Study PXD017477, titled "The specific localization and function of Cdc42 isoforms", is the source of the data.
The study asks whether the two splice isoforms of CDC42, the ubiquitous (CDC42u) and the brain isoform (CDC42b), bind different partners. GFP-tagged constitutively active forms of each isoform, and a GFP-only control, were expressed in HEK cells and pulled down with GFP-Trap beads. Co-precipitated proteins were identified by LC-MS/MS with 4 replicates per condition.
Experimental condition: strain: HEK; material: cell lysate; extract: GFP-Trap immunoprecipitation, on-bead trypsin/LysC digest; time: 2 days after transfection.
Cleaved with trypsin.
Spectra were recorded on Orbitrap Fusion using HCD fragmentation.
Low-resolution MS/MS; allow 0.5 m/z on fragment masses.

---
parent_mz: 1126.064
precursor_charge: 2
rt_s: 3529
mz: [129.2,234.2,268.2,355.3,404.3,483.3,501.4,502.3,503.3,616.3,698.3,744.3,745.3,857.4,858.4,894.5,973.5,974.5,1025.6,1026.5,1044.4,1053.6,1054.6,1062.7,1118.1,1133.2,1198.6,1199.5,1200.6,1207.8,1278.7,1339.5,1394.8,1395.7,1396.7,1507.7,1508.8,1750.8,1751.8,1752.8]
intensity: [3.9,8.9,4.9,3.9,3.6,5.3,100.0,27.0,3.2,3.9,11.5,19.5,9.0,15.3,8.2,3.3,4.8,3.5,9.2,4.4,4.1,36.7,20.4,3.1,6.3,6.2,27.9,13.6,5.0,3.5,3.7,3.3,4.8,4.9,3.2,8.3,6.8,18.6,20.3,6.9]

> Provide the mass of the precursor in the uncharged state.
2250.113 Da. Working: subtract the proton mass 1.00728 from the m/z, then multiply by 2.

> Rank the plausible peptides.
1. RESELELPVPGAGGDGADPGLSK (99%)

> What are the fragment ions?
501.4 y5+
1053.6 b9+
1198.6 y14+
1054.6 b9+ 13C
1751.8 b18+ 13C
744.3 y8+ or b6+
1750.8 b18+
857.4 b7+
1199.5 y14+ 13C
698.3 y16++
1025.6 a9+
234.2 y2+
1507.7 y17+ or b15+
858.4 b7+ 13C
483.3 y5-H2O+
268.2 b2-H2O+
1395.7 y16+ 13C
973.5 y11+
1394.8 y16+
1044.4 y12+
616.3 y6+
355.3 b3-H2O+
1278.7 b12+
404.3 y4+

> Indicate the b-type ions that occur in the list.
b7, b9, b12 and b18.